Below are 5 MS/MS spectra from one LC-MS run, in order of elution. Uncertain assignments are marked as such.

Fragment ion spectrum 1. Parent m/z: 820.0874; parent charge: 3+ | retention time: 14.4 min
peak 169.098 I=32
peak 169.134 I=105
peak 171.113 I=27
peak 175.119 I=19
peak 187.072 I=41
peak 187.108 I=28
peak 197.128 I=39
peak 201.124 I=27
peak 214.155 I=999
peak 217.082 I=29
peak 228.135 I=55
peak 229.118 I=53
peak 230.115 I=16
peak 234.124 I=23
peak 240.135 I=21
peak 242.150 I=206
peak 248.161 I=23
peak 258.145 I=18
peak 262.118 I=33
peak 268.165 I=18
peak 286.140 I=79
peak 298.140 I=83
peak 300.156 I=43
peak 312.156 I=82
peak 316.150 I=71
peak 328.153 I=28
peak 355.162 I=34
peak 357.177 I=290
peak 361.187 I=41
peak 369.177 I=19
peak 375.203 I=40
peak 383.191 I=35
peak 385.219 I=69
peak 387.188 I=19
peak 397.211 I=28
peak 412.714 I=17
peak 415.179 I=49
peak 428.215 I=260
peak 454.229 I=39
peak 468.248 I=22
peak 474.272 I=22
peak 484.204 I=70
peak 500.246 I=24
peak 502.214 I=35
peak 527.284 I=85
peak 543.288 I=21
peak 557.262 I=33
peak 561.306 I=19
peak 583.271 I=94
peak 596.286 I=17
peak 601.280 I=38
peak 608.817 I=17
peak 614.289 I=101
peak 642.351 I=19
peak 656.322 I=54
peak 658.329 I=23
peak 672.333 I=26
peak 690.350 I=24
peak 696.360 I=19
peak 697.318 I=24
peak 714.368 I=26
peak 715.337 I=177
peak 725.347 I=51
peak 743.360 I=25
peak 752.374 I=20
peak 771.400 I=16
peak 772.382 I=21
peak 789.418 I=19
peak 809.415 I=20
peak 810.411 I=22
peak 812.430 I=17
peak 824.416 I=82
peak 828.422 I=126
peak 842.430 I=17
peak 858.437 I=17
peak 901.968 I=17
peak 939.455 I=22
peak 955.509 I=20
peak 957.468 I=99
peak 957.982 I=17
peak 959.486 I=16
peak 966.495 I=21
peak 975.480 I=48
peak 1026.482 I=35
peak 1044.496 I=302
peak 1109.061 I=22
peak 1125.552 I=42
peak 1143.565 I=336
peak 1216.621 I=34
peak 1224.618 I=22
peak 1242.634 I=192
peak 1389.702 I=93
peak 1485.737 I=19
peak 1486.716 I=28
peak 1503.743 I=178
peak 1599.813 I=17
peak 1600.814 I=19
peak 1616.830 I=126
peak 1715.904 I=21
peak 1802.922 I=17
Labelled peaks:
248.161 → y2 +TK
385.219 → y3 +H
500.246 → y4 +D
614.289 → y6 +GG
715.337 → y7 +T
828.422 → y8 +I
957.468 → y9 +E
1044.496 → y10 +S
1143.565 → y11 +V
1242.634 → y12 +V
1389.702 → y13 +F
1503.743 → y14 +N
752.374 → y14(2+)
1616.830 → y15 +I
1715.904 → y16 +V
1802.922 → y17 +S
901.968 → y17(2+)
966.495 → y18(2+) +E
1109.061 → y21(2+) +DAV
242.150 → b2 +[Carbamidomethyl]-AI
357.177 → b3 +D
428.215 → b4 +A
527.284 → b5 +V
656.322 → b6 +E
743.360 → b7 +S
842.430 → b8 +V
955.509 → b9 +I
1216.621 → b11 +NF
810.411 → y8-H2O
939.455 → y9-H2O
1026.482 → y10-H2O
1125.552 → y11-H2O
1224.618 → y12-H2O
1485.737 → y14-H2O
1486.716 → y14-NH3
1599.813 → y15-NH3
957.982 → y18-NH3(2+)
725.347 → b7-H2O
824.416 → b8-H2O
214.155 → a2
169.098 → SV-H2O internal
171.113 → AV internal
187.072 → DA internal
187.108 → SV internal
201.124 → ID-CO internal
217.082 → ES internal
228.135 → IN internal
229.118 → ID internal
234.124 → NF-CO internal
262.118 → NF internal
286.140 → DAV internal
298.140 → VES-H2O internal
300.156 → IDA internal
316.150 → VES internal
361.187 → NFV internal
375.203 → INF internal
387.188 → AVES internal
415.179 → DAVE internal
474.272 → VINF internal
1600.814 → y15-NH3 M+1
Peptide: [Carbamidomethyl]-AIDAVESVINFVVSEITGGDHTK
Reliability: medium
Other possibilities: none close

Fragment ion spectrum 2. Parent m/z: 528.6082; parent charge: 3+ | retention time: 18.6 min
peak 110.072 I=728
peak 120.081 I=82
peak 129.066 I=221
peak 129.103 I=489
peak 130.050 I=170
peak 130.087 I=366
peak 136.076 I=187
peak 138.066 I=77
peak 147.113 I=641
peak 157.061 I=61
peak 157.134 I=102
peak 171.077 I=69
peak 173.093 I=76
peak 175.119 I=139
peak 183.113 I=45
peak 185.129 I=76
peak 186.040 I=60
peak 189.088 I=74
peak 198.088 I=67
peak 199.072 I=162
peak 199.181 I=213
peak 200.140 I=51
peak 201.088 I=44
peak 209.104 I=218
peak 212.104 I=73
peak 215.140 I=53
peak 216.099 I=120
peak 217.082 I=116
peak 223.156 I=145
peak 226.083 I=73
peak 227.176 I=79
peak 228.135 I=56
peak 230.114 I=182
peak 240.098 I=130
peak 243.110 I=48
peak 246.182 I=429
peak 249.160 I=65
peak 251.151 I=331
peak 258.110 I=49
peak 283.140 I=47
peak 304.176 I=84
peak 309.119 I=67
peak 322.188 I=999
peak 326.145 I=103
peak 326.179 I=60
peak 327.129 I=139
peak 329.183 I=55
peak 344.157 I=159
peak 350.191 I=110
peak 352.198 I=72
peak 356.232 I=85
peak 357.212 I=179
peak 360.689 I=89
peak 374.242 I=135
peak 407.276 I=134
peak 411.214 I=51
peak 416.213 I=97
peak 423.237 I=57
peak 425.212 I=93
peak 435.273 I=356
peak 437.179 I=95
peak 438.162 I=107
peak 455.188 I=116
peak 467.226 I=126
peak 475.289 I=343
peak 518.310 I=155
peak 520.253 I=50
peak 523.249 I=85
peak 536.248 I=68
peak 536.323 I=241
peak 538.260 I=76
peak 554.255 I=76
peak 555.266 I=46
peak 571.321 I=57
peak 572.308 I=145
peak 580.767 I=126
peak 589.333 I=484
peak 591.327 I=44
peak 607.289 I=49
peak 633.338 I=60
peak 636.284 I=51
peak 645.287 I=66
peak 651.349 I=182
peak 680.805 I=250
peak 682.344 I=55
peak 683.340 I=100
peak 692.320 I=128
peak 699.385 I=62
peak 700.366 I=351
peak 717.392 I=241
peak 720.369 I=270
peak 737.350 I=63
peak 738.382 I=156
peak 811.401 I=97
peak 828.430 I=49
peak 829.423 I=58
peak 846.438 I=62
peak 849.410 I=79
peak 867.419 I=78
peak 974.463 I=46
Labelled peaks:
147.113 → y1 +K
246.182 → y2 +V
374.242 → y3 +Q
475.289 → y4 +T
589.333 → y5 +N
717.392 → y6 +Q
846.438 → y7 +E
185.129 → b2 +LA
322.188 → b3 +H
435.273 → b4 +L
536.323 → b5 +T
651.349 → b6 +N[Deamidated]
326.179 → b6(2+)
738.382 → b7 +S
867.419 → b8 +E
555.266 → b10(2+) +QN
129.103 → y1-H2O
130.087 → y1-NH3
356.232 → y3-H2O
357.212 → y3-NH3
571.321 → y5-H2O
572.308 → y5-NH3
699.385 → y6-H2O
700.366 → y6-NH3
350.191 → y6-H2O(2+)
828.430 → y7-H2O
304.176 → b3-H2O
518.310 → b5-H2O
633.338 → b6-H2O
720.369 → b7-H2O
360.689 → b7-H2O(2+)
849.410 → b8-H2O
425.212 → b8-H2O(2+)
157.134 → a2
407.276 → a4
189.088 → TN[Deamidated]-CO internal
198.088 → NT-H2O internal
199.072 → TN[Deamidated]-H2O internal
200.140 → QV-CO internal
209.104 → AH internal
212.104 → TQ-H2O internal
215.140 → LT internal
216.099 → NT internal
217.082 → TN[Deamidated] internal
223.156 → HL-CO internal
228.135 → QV internal
230.114 → TQ internal
240.098 → EQ-H2O internal
243.110 → QN internal
251.151 → HL internal
258.110 → EQ internal
326.145 → QNT-H2O internal
329.183 → TQV internal
344.157 → QNT internal
352.198 → HLT internal
423.237 → AHLT internal
467.226 → HLTN[Deamidated] internal
110.072 → Imm-H
Peptide: LAHLTN[Deamidated]SEQNTQVK
Reliability: high
Other possibilities: none close

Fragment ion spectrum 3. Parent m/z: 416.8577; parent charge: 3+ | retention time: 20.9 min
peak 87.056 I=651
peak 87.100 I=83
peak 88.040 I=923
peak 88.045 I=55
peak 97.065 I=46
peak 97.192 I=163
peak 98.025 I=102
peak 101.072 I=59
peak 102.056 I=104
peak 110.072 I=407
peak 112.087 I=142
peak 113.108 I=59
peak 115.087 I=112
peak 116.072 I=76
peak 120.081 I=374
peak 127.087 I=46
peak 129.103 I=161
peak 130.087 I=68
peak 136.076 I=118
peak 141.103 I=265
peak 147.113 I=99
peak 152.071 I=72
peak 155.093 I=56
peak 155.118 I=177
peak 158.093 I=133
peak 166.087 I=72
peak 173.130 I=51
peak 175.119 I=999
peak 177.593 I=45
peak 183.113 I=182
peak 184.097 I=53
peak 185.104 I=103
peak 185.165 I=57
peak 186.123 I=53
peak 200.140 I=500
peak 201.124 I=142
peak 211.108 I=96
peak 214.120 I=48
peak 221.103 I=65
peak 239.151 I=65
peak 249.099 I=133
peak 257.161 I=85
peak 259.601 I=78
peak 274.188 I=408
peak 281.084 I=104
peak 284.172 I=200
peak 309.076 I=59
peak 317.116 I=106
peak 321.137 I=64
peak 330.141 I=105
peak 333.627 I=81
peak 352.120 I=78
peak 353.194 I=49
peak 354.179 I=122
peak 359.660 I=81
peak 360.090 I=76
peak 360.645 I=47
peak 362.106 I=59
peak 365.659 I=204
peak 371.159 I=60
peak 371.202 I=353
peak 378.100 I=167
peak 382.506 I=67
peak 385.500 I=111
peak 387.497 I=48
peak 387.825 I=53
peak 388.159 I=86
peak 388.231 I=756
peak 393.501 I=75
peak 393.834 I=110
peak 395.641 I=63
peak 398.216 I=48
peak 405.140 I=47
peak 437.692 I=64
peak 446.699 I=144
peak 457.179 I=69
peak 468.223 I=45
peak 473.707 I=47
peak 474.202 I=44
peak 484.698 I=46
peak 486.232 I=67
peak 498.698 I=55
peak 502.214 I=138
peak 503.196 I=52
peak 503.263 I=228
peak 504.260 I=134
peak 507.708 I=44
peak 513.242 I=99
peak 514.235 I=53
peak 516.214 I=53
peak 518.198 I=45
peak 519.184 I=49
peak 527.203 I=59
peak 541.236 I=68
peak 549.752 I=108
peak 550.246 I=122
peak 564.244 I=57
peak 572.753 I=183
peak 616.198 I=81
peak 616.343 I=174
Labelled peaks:
175.119 → y1 +R
274.188 → y2 +V
388.231 → y3 +N
503.263 → y4 +D
616.343 → y5 +L
518.198 → b4
259.601 → b4(2+)
317.116 → b5(2+) +D
158.093 → y1-NH3
257.161 → y2-NH3
371.202 → y3-NH3
486.232 → y4-NH3
502.214 → y8-H2O(2+)
211.108 → b2-NH3
616.198 → b5-NH3
87.056 → a1
200.140 → a2
88.040 → Imm-D
110.072 → Imm-H
112.087 → Imm-R-NH3
Peptide: NLEHDLDNVR and an aluminium ion in place of three protons (+23.958 Da), position not fixed by the fragments
Reliability: fairly high
Other possibilities: none close

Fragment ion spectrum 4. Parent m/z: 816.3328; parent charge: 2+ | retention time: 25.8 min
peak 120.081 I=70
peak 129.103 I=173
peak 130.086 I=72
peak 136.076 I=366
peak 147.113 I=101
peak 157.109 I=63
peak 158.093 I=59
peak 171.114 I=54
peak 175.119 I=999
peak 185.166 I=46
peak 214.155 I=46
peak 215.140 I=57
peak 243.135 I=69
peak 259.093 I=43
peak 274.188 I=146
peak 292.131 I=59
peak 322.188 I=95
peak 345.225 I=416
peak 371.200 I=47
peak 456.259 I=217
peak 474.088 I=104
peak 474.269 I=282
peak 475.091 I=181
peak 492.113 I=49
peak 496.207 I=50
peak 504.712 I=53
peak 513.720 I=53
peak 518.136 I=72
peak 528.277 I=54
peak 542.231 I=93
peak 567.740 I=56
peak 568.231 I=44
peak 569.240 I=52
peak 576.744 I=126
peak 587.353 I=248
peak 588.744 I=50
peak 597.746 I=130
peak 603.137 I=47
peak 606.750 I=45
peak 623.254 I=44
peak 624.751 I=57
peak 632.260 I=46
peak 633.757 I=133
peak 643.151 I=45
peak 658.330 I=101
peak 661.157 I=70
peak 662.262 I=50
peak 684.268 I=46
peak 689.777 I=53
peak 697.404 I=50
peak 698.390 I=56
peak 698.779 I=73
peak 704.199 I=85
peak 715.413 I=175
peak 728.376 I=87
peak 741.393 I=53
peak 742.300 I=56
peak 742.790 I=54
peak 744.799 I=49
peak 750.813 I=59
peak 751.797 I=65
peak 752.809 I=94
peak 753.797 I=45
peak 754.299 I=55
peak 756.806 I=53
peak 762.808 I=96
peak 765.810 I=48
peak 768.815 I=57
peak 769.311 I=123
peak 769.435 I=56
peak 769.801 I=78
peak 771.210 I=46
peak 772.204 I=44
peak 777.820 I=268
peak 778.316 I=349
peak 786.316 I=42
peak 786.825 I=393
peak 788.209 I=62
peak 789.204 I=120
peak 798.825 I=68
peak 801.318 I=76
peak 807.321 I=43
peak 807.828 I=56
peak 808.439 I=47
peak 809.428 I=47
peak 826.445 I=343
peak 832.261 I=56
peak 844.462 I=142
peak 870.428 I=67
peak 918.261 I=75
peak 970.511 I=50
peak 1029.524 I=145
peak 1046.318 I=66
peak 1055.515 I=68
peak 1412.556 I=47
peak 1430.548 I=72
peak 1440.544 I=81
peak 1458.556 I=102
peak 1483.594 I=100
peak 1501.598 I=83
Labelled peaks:
175.119 → y1 +R
274.188 → y2 +V
345.225 → y3 +A
474.269 → y4 +E
587.353 → y5 +L
715.413 → y6 +Q
844.462 → y7 +E
1029.524 → y9 +GQ
292.131 → b3 +GAY
474.088 → b4 +E[Cation:Fe]
788.209 → b7 +EGQ
157.109 → y1-H2O
158.093 → y1-NH3
456.259 → y4-H2O
697.404 → y6-H2O
698.390 → y6-NH3
826.445 → y7-H2O
662.262 → y11-NH3(2+)
807.321 → prec-H2O(2+)
807.828 → prec-NH3(2+)
136.076 → Imm-Y
Peptide: GAYEEGQEQLEAVR and an iron(III) ion in place of three protons (+52.911 Da), position not fixed by the fragments
Reliability: fairly high
Other possibilities: none close

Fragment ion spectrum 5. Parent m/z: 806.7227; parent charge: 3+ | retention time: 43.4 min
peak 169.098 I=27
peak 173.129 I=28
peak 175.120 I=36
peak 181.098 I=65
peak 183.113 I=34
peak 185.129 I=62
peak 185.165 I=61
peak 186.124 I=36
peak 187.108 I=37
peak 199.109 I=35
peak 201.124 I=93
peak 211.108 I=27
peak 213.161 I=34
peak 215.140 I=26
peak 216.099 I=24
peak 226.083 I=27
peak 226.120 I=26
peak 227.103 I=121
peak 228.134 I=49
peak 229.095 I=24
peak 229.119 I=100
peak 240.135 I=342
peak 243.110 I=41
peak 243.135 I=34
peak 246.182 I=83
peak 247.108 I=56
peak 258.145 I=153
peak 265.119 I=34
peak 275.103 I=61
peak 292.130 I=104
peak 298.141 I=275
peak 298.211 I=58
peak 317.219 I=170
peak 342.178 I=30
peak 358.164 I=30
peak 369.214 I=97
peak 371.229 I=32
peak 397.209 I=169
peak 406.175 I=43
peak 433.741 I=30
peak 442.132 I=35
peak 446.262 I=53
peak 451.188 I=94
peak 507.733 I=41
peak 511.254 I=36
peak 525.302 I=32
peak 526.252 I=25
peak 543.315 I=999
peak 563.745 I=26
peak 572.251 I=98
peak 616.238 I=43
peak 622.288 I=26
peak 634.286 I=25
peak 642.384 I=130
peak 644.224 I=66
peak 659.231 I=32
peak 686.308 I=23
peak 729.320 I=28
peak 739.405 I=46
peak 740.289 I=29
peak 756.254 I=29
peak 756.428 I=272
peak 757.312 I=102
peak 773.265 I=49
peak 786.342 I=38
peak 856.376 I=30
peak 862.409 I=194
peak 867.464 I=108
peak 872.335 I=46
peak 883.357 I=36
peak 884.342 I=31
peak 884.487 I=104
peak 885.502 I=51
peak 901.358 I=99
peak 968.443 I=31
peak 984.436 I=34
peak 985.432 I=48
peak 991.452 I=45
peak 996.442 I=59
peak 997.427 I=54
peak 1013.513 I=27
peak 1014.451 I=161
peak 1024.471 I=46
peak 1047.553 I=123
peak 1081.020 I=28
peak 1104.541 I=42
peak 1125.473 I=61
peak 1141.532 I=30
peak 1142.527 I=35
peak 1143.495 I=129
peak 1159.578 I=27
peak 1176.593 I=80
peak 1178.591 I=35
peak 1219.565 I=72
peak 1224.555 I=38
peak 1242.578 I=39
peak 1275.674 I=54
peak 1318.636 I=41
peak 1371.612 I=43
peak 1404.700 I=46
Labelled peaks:
246.182 → y2 +VK
317.219 → y3 +A
446.262 → y4 +E
543.315 → y5 +P
642.384 → y6 +V
756.428 → y7 +N
884.487 → y8 +Q
1047.553 → y9 +Y
1176.593 → y10 +E
1275.674 → y11 +V
1404.700 → y12 +E
1024.471 → y17(2+)
1081.020 → y18(2+) +L
258.145 → b3 +ASV
371.229 → b4 +L
901.358 → b8
1014.451 → b9 +L
1143.495 → b10 +E
1371.612 → b12 +VE
525.302 → y5-H2O
739.405 → y7-NH3
867.464 → y8-NH3
433.741 → y8-H2O(2+)
1159.578 → y10-NH3
240.135 → b3-H2O
883.357 → b8-H2O
884.342 → b8-NH3
996.442 → b9-H2O
997.427 → b9-NH3
1125.473 → b10-H2O
1224.555 → b11-H2O
169.098 → SV-H2O internal
185.165 → VL-CO internal
187.108 → SV internal
199.109 → PE-CO internal
201.124 → EV-CO internal
211.108 → EV-H2O internal
213.161 → VL internal
215.140 → LE-CO internal
227.103 → PE internal
228.134 → LN internal
229.095 → NN internal
229.119 → EV internal
243.110 → QN internal
243.135 → LE internal
292.130 → YQ internal
298.141 → PEA internal
342.178 → LNN internal
358.164 → EVE internal
397.209 → VPEA internal
406.175 → YQN internal
Peptide: ASVLNNYDLEVEYQNVPEAVK + an aluminium ion in place of three protons (+23.958 Da) (site open)
Reliability: fairly high
Other possibilities: none close

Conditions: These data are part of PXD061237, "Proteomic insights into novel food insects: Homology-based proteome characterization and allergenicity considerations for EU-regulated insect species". The sample: material: dried whole insect powder. The protease used was trypsin. The instrument used was Q Exactive HF.